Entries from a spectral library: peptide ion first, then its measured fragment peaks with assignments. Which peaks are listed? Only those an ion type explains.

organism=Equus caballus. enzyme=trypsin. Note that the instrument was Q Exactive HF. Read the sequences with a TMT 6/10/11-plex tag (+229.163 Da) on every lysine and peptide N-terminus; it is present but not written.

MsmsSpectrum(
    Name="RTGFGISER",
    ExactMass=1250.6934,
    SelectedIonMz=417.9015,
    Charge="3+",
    ms2=[(866.435,96,"y8"),(765.389,77,"y7"),(748.429,83,"b5"),(731.404,190,"b5-NH3"),(708.367,63,"y6"),(674.384,72,"b4-NH3"),(561.299,532,"y5"),(539.299,51,"b8++"),(527.314,420,"b3-NH3"),(504.279,94,"y4"),(474.777,126,"b7++"),(470.292,81,"b2-NH3"),(465.772,61,"b7-H2O++"),(431.260,97,"b6++"),(391.193,543,"y3"),(374.719,164,"b5++"),(374.167,102,"y3-NH3"),(304.161,63,"y2"),(230.171,479,"cleaved tag"),(217.082,111,"int. SE"),(193.639,57,"b1++"),(189.087,59,"int. SE-CO"),(175.119,966,"y1"),(158.092,282,"y1-NH3"),(120.081,999,"imm(F)"),(112.087,243,"imm(R-NH3)")]
)
Certainty: secure